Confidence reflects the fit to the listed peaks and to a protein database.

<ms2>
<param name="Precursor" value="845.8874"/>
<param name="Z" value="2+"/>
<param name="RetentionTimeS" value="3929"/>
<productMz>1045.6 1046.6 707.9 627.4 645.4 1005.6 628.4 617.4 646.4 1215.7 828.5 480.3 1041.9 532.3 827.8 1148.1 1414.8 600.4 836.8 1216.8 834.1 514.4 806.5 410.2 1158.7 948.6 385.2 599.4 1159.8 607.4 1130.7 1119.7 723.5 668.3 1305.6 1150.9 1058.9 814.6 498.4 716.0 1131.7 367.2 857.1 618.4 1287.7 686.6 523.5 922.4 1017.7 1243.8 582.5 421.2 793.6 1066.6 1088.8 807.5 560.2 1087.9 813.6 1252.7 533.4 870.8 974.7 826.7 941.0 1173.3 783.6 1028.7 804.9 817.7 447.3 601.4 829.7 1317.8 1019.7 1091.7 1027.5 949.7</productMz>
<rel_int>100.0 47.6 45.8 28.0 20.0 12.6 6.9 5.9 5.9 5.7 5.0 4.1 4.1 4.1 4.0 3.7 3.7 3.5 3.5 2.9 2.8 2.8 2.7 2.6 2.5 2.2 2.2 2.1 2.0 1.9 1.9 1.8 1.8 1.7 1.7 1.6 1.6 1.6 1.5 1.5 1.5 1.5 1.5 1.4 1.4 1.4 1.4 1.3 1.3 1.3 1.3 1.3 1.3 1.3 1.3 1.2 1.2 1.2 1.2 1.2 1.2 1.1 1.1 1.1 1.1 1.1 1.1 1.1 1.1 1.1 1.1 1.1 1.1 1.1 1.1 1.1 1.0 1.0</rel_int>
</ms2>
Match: EM[Oxidation]PPTNPDWWFVR
Reliability: 99%
Chemical formula: C79H107N19O21S | Explained intensity: 16% | Backbone bonds with an ion: 2 of 12
Annotation: y_11^2 = 707.9; p-18^2 = 836.8; y_7 = 1005.6; y_11 = 1414.8

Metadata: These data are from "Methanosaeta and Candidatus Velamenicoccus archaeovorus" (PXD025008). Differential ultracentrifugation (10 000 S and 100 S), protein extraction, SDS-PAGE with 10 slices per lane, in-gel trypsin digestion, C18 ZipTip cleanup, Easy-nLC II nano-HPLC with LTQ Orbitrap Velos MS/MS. Experimental condition: run type: fraction series; organism: Methanosaeta and Candidatus Velamenicoccus archaeovorus (enrichment culture); material: cells; medium: methanogenic medium with limonene as carbon source; fraction: gel slice 10. The digesting enzyme was trypsin. Mass spectrometer: LTQ Orbitrap Velos. Fragmentation method: CID. Fragment masses are of low resolution, good to about 0.5 m/z.